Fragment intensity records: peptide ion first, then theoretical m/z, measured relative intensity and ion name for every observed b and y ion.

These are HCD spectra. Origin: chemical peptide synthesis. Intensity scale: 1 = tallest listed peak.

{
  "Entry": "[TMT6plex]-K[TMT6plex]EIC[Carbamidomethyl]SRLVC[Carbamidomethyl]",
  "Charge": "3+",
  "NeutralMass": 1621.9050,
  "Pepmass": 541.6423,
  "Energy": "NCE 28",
  "x": [179.05,278.12,294.22,358.74,415.28,495.30,722.94,794.36,907.45,1036.49],
  "i": [1.000,0.140,0.158,0.597,0.333,0.193,0.158,0.123,0.123,0.070],
  "assignment": ["y1","y2","b1 2+","b2 2+","b3 2+","b4 2+","b8 2+","y6","y7","y8"]
}

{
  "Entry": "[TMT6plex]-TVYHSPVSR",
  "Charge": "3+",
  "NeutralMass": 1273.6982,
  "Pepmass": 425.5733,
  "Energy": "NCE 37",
  "x": [175.12,229.64,262.15,331.22,361.22,365.71,409.22,430.29,458.27,545.30,593.35,682.36,730.41,944.49],
  "i": [0.690,0.050,0.090,0.310,0.130,0.060,0.030,0.810,0.640,0.400,1.000,0.080,0.030,0.020],
  "assignment": ["y1","y4 2+","y2","b1","y3","b4 2+","b5 2+","b2","y4","y5","b3","y6","b4","y8"]
}

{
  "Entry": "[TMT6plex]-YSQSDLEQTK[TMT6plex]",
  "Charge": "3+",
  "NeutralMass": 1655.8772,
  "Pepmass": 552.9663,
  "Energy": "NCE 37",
  "x": [376.28,477.32,480.27,605.38,608.32,695.36,734.42,810.38,847.51,923.47,962.54,1052.51],
  "i": [0.940,1.000,0.490,0.770,0.230,0.100,0.530,0.840,0.070,0.080,0.060,0.070],
  "assignment": ["y1","y2","b2","y3","b3","b4","y4","b5","y5","b6","y6","b7"]
}

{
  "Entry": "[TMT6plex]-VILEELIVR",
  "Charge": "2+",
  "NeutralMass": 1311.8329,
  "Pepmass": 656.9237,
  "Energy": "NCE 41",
  "x": [175.12,274.19,329.24,387.27,442.32,500.36,555.41,629.40,684.45,758.44,813.49,871.52,926.58,984.61,1039.66],
  "i": [0.890,0.120,0.650,0.070,0.400,0.360,0.300,0.280,0.450,0.120,1.000,0.210,0.440,0.380,0.080],
  "assignment": ["y1","y2","b1","y3","b2","y4","b3","y5","b4","y6","b5","y7","b6","y8","b7"]
}

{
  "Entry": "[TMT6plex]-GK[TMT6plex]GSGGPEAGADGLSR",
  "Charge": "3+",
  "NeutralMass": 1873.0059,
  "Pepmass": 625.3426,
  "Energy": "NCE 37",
  "x": [175.12,262.15,287.19,322.73,351.24,375.24,394.76,423.27,432.26,451.78,486.74,500.30,547.28,564.82,600.34,618.32,628.85,664.37,675.34,721.89,746.38,750.40,794.42,806.94,845.52,850.45,875.42,902.55,972.47,1029.50,1086.52,1128.64,1173.55,1230.57],
  "i": [0.230,0.030,0.020,0.030,0.020,0.020,0.090,0.090,1.000,0.270,0.020,0.030,0.030,0.590,0.250,0.030,0.280,0.130,0.150,0.870,0.240,0.440,0.030,0.080,0.030,0.150,0.060,0.050,0.110,0.060,0.050,0.010,0.030,0.040],
  "assignment": ["y1","y2","b1","b2 2+","b3 2+","y3","b4 2+","b5 2+","y4","b6 2+","y10 2+","b7 2+","y5","b8 2+","b9 2+","y6","b10 2+","b11 2+","y7","b12 2+","y8","b13 2+","y15 2+","b14 2+","b5","b15 2+","y9","b6","y10","y11","y12","b8","y13","y14"]
}

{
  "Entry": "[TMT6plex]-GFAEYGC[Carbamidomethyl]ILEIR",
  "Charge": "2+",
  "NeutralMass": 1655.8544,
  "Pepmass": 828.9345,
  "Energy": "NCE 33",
  "x": [175.12,287.19,288.20,417.25,434.26,505.30,530.33,634.34,643.41,803.44,854.42,860.47,1014.46,1023.53,1127.54,1152.57,1223.61,1240.62,1369.67,1370.68,1482.75],
  "i": [0.430,0.210,1.000,0.050,0.220,0.170,0.050,0.350,0.030,0.020,0.100,0.110,0.210,0.180,0.150,0.080,0.100,0.100,0.230,0.140,0.050],
  "assignment": ["y1","b1","y2","y3","b2","b3","y4","b4","y5","y6","b6","y7","b7","y8","b8","y9","y10","b9","b10","y11","b11"]
}

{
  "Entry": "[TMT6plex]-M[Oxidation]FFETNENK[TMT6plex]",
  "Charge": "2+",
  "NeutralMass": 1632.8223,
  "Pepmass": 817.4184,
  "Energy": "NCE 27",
  "x": [376.28,377.21,490.32,524.27,619.36,671.34,733.40,800.39,834.45,901.43,963.49,1015.48,1110.56,1144.52,1257.63],
  "i": [0.550,1.000,0.860,0.370,0.240,0.290,0.410,0.420,0.700,0.080,0.330,0.070,0.270,0.120,0.350],
  "assignment": ["y1","b1","y2","b2","y3","b3","y4","b4","y5","b5","y6","b6","y7","b7","y8"]
}

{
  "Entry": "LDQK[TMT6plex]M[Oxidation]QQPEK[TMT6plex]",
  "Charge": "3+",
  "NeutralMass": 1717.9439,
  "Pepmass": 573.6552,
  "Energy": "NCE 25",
  "x": [229.12,301.69,357.72,376.28,429.75,431.24,495.27,503.27,505.32,559.30,602.37,681.89,714.43,730.43,858.49,861.47,989.53,1117.59],
  "i": [0.020,0.190,0.030,0.060,0.010,0.040,0.160,0.030,0.040,0.490,1.000,0.030,0.060,0.080,0.020,0.050,0.030,0.050],
  "assignment": ["b2","y3 2+","b4 2+","y1","y5 2+","b5 2+","b6 2+","y6 2+","y2","b7 2+","y3","y7 2+","b4","y4","y5","b5","b6","b7"]
}

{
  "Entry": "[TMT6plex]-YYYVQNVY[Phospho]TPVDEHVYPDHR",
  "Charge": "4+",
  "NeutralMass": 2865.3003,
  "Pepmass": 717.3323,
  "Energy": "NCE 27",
  "x": [175.12,312.18,393.23,427.20,455.22,462.23,488.90,524.26,526.75,556.30,584.26,602.93,633.80,640.95,682.32,683.63,687.32,719.36,732.85,786.39,818.43,854.36,903.90,923.45,946.49,960.92,1052.49,1060.53,1167.52,1363.64],
  "i": [0.070,0.610,0.020,0.010,0.020,0.020,0.010,0.210,0.070,0.250,0.050,0.170,0.010,0.100,0.550,0.090,0.170,1.000,0.390,0.060,0.690,0.800,0.190,0.030,0.280,0.230,0.060,0.190,0.050,0.020],
  "assignment": ["y1","y2","b1","y3","y11 3+","y7 2+","y12 3+","y4","y8 2+","b2","y9 2+","y14 3+","y10 2+","y15 3+","y11 2+","y16 3+","y5","b3","y12 2+","y6","b4","y13 2+","y14 2+","y7","b5","y15 2+","y8","b6","y9","y11"]
}

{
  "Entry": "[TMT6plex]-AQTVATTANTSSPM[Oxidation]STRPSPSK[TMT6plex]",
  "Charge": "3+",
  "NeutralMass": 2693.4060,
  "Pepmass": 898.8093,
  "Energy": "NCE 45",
  "x": [301.21,376.28,429.27,450.78,463.31,501.30,530.31,544.82,560.36,629.38,647.39,700.42,744.45,801.47,902.51,973.55,1087.59,1088.63,1188.64],
  "i": [0.920,0.310,0.900,0.200,0.080,0.260,0.960,0.110,0.720,0.840,0.200,0.670,1.000,0.350,0.210,0.080,0.150,0.130,0.070],
  "assignment": ["b1","y1","b2","y6 2+","y2","y7 2+","b3","y8 2+","y3","b4","y4","b5","y5","b6","b7","b8","b9","y8","b10"]
}

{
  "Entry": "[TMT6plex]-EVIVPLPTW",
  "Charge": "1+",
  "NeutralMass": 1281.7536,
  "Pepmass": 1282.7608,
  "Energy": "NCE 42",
  "x": [205.10,306.14,359.21,403.20,458.28,571.37,670.43],
  "i": [0.030,0.070,0.720,0.040,1.000,0.570,0.130],
  "assignment": ["y1","y2","b1","y3","b2","b3","b4"]
}